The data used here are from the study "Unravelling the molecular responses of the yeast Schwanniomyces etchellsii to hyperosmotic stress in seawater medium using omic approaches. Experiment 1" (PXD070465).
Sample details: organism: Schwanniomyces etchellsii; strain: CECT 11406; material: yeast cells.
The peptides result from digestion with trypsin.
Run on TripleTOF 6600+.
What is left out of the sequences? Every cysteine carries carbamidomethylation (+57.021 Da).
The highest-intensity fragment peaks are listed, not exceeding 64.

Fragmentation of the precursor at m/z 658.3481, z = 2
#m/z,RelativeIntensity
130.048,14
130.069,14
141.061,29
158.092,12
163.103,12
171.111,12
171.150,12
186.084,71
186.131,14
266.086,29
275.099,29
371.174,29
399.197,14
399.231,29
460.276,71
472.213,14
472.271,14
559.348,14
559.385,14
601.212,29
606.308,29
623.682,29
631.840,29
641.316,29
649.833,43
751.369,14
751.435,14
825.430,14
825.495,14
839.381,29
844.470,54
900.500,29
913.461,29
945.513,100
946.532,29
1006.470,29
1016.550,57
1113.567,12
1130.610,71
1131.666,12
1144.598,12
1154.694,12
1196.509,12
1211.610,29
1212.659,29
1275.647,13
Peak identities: 460.28 y4, 559.35 y5 +V, 844.47 y8 +GDL, 945.51 y9 +T, 1016.55 y10 +A, 1130.61 y11 +N, 186.08 b2 +NA, 371.17 b4 +NA, 472.21 b5 +T, 1113.57 y11-17, 839.38 b9-17, 158.09 a2, 649.83 prec-17(2+)
Candidate: NANATGDLVLAEK - 0.99
Mods: none
Chemical formula: C55H94N16O21
Precursor mass error: +2.8 ppm
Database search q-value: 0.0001
Observed mass: 1314.682 Da
Order not shown by the fragments: N1-A2, G6-L8, L10-K13